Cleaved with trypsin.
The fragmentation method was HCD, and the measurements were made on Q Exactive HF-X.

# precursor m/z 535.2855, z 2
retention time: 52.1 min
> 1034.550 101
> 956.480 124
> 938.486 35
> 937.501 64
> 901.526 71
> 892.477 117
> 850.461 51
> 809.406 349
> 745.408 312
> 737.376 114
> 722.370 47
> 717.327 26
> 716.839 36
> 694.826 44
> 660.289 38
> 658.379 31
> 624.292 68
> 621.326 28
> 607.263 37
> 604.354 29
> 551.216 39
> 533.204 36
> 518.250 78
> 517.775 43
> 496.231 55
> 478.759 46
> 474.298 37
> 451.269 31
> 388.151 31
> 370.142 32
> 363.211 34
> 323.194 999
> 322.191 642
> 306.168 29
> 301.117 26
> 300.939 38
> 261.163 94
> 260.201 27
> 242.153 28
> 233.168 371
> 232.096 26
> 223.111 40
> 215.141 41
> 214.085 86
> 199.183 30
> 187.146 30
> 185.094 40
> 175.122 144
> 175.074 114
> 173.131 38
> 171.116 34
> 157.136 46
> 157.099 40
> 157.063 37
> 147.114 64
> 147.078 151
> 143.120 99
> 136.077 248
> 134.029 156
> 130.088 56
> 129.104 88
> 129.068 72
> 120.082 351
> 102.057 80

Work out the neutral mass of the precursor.
Mass (neutral) 1068.556 Da, computed as (m/z − 1.00728) × 2.

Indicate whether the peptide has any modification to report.
Yes, oxidation on M5.

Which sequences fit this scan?
IFSTM[Oxidation]WLR
Confidence in the match: 99%

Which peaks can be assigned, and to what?
175.122 is y1; 621.326 is y4; 722.370 is y5; 809.406 is y6; 956.480 is y7; 261.163 is b2; 658.379 is y5-CH4SO; 745.408 is y6-CH4SO; 892.477 is y7-CH4SO; 233.168 is a2; 120.082 is immonium F

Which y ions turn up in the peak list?
y1, y4, y5, y6 and y7.

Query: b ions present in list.
b2.

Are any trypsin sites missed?
There are none.

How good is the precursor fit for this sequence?
The theoretical value, m/z 535.2786, yields a relative error of +12.9 ppm.